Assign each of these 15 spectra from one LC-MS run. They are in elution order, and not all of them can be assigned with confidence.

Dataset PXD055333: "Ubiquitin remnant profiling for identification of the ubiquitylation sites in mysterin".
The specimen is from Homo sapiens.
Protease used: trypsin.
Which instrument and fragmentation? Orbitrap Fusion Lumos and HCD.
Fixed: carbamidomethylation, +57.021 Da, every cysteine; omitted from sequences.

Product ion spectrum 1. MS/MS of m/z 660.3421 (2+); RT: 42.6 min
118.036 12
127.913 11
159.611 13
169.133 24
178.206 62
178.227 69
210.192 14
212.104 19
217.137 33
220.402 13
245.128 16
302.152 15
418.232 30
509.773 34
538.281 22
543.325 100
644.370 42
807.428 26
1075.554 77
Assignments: y(4) = 543.325, y(5) = 644.370, y(6) = 807.428, y(8)^2+ = 509.773, y(9) = 1075.554, y(9)^2+ = 538.281, b(2) = 245.128, b(3) = 302.152, a(2) = 217.137, PN internal = 212.104
Hits:
#1 IMGPNYTPGK[GG]K [likely]
#2 IMGPNYTPGKK[GG] [unlikely]

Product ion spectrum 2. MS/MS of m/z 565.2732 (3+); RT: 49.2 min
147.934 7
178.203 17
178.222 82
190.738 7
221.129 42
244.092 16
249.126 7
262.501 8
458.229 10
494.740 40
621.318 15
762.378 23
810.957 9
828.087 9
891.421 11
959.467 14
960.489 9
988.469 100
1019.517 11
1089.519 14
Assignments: y(5) = 762.378, y(6) = 891.421, y(7) = 988.469, y(7)^2+ = 494.740, y(8) = 1089.519, b(2) = 249.126, a(2) = 221.129, DQ internal = 244.092, DQLT internal = 458.229
Hits:
#1 TFDQLTPEESK[GG]ER [probable]
Error: +1.3 ppm | Explained intensity: 58% | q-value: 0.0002 | Order not shown by the fragments: T1-F2, D3-L5, E9-R13

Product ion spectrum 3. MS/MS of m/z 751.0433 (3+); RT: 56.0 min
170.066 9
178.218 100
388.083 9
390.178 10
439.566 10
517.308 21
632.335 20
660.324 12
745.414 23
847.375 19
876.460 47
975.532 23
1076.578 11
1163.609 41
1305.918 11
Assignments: y(3) = 517.308, y(4) = 632.335, y(5) = 745.414, y(6) = 876.460, y(7) = 975.532, y(8) = 1076.578, y(9) = 1163.609, b(3) = 390.178, b(8) = 847.375
Hits:
#1 FNQAQSGNIQSTVMLDK[GG]QK [confident]
Error: +0.8 ppm | Explained intensity: 59% | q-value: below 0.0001 | Order not shown by the fragments: F1-Q3, A4-N8, I9-Q10, K17-K19

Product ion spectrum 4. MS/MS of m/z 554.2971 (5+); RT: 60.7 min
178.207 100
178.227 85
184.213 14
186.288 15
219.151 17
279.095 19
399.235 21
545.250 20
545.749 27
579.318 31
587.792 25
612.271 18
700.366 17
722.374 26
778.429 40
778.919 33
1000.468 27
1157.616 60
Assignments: y(10) = 1157.616, y(10)^2+ = 579.318, y(13)^2+ = 778.429, b(6) = 722.374, b(8) = 1000.468, GVK[GG] internal = 399.235
Hits:
#1 VKETTYYDVLGVK[GG]PNATQEELKK [possible]

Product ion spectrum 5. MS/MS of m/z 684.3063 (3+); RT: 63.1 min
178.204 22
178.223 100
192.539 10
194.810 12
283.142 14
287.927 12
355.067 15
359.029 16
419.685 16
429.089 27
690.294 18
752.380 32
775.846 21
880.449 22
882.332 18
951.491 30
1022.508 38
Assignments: y(5) = 752.380, y(6) = 880.449, y(7) = 951.491, y(8) = 1022.508, b(7) = 882.332
Hits:
#1 QDVESCYFAAQTMK[GG]MK [likely]
#2 QDVESCYFAAQTMKMK[GG] [unlikely]

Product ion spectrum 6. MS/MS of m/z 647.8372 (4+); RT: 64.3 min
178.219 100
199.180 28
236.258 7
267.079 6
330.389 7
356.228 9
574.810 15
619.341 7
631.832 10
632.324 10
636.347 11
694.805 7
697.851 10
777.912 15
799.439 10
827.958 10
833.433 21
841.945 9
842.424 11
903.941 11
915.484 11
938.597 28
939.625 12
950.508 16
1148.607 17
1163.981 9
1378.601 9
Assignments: y(5) = 636.347, y(8) = 950.508, y(10) = 1148.607, y(10)^2+ = 574.810, y(11)^2+ = 631.832, a(2) = 199.180
Hits:
#1 LIGDAAK[GG]NQVAMNPTNTVFDAKR [possible]

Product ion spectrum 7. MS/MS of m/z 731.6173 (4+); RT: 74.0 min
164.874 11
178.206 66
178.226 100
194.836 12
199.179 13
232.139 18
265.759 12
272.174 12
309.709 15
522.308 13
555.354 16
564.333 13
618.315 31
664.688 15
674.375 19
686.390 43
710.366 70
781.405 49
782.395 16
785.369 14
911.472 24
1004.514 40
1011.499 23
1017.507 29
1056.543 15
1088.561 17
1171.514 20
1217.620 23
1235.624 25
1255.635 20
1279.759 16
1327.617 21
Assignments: y(4) = 522.308, y(6) = 710.366, y(7) = 781.405, y(9) = 1011.499, y(10) = 1171.514, y(12) = 1327.617, y(13)^2+ = 785.369, b(5) = 555.354, b(6) = 686.390, b(13) = 1255.635
Hits:
#1 KIAELMPGASGAEVK[GG]GVCTEAGMYALR [probable]
Error: -0.0 ppm | Explained intensity: 35% | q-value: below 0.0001 | Order not shown by the fragments: K1-L5, P7-E13, G16-V17, T19-E20, G22-M23, Y24-R27

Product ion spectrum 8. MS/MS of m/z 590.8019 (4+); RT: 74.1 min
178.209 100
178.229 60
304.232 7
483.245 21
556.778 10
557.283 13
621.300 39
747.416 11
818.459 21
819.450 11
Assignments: y(5) = 747.416, y(6) = 818.459, b(8)^2+ = 483.245, b(9)^2+ = 556.778, b(10)^2+ = 621.300, b(9)^2+ 13C = 557.283
Hits:
#1 RVHVTQEDFEMAVAK[GG]VMQK [probable]
#2 RVHVTQEDFEMAVAKVMQK[GG] [unlikely]
Error: +0.3 ppm | Explained intensity: 39% | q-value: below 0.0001 | Order not shown by the fragments: R1-D8, M11-V13, K15-K19

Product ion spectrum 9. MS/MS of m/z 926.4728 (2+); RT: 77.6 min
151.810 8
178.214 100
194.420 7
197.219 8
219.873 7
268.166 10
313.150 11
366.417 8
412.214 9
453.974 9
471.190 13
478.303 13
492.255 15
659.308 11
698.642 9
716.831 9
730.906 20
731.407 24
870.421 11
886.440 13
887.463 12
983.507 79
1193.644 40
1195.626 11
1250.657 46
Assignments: y(6) = 886.440, y(7) = 983.507, y(7)^2+ = 492.255, y(9) = 1193.644, y(10) = 1250.657, y(12)^2+ = 730.906, b(6) = 659.308, b(4)-H2O = 471.190, PLG internal = 268.166, PLGPL internal = 478.303, y(12)^2+ 13C = 731.407
Hits:
#1 EFDPLGPLPPGWEK[GG]R [probable]
Error: -0.3 ppm | Explained intensity: 57% | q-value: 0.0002 | Order not shown by the fragments: E1-D3, P4-L5, P7-L8, P10-R15

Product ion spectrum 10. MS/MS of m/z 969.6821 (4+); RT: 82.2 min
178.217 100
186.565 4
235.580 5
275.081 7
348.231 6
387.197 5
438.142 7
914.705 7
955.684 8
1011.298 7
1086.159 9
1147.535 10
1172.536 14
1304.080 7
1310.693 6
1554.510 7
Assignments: y(3) = 387.197, b(2) = 275.081, b(3) = 438.142
Hits:
#1 NCYPSPLNYYNFPK[GG]SCCTSVNEVICHGIPDR [possible]

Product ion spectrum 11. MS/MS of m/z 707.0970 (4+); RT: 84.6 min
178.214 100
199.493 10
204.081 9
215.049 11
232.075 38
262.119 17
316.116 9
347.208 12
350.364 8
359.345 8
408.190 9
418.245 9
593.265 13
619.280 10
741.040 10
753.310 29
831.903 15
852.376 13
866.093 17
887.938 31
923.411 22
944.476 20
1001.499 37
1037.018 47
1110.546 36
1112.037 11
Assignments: y(5) = 593.265, y(6) = 753.310, y(7) = 852.376, y(8) = 923.411, y(15)^2+ = 887.938, y(16)^2+ = 944.476, y(17)^2+ = 1001.499, y(19)^2+ = 1110.546, b(2) = 232.075, b(19)^2+ = 1037.018, a(2) = 204.081, FGG internal = 262.119
Hits:
#1 ACFGGLFANLIRPGDAK[GG]AVCGEMTR [probable]
Error: +0.6 ppm | Explained intensity: 56% | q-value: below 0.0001 | Order not shown by the fragments: A1-C2, F3-L6, F7-A8, I11-K17, G21-R25

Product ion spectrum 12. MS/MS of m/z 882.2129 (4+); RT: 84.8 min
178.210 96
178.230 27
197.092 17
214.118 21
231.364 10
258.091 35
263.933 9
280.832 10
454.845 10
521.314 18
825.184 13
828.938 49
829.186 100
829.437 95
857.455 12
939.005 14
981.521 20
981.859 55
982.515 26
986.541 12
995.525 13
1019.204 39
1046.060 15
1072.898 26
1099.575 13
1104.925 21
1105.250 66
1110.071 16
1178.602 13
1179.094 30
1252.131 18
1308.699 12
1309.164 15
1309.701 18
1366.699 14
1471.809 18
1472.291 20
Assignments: y(9)^2+ = 521.314, y(18)^2+ = 1110.071, y(19)^2+ = 1178.602, y(20)^2+ = 1252.131, y(21)^2+ = 1308.699, y(25)^2+ = 1471.809, y(25)^3+ = 981.521, y(26)^3+ = 1019.204, y(28)^3+ = 1104.925, y(28)^4+ = 828.938, b(2) = 214.118, b(2)-NH3 = 197.092, y(28)^4+ 13C = 829.186, y(28)^4+ 13C2 = 829.437, y(25)^3+ 13C = 981.859, y(28)^3+ 13C = 1105.250, y(19)^2+ 13C = 1179.094
Hits:
#1 VNPCIGGVILFHETLYQK[GG]ADDGRPFPQVIK [probable]
#2 VNPCIGGVILFHETLYQKADDGRPFPQVIK[GG] [unlikely]
Error: -0.4 ppm | Explained intensity: 60% | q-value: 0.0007 | Order not shown by the fragments: V1-N2, P3-C4, G6-I9, E13-D21, G22-K30

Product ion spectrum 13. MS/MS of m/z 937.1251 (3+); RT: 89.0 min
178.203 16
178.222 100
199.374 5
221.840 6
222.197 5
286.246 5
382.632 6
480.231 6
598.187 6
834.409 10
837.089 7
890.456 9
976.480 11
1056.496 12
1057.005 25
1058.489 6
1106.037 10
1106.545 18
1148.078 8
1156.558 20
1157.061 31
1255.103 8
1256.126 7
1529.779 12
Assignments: y(11) = 1529.779, y(13)^2+ = 890.456, y(15)^2+ = 976.480, y(16)^2+ = 1056.496, y(17)^2+ = 1106.037, y(18)^2+ = 1156.558, y(16)^2+ 13C = 1057.005, y(17)^2+ 13C = 1106.545, y(18)^2+ 13C = 1157.061
Hits:
#1 VDSPVTVCGDIHGQFYDLK[GG]ELFR [probable]
Error: -0.2 ppm | Explained intensity: 42% | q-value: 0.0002 | Order not shown by the fragments: V1-V5, G9-D10, I11-H12, G13-R23

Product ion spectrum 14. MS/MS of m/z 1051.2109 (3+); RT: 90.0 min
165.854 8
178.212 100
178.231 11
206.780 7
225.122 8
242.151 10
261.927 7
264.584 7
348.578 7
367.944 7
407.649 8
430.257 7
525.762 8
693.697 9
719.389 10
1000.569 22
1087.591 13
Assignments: y(7) = 719.389, y(10) = 1000.569, y(11) = 1087.591, b(2) = 242.151, b(2)-NH3 = 225.122
Hits:
#1 LQEVLDYLTNSASLQM[Oxidation]K[GG]SPAITATLEGK [possible]

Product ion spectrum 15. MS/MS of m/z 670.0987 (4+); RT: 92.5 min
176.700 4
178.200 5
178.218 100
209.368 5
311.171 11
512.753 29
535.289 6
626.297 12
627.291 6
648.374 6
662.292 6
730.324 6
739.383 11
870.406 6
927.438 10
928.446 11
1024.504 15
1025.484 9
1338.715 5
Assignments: y(6) = 626.297, y(7) = 739.383, y(8) = 870.406, y(9) = 927.438, y(10) = 1024.504, y(10)^2+ = 512.753, y(9) 13C = 928.446
Hits:
#1 EGGLLTLAGAK[GG]AALDGTPGMIGYGMAK [possible]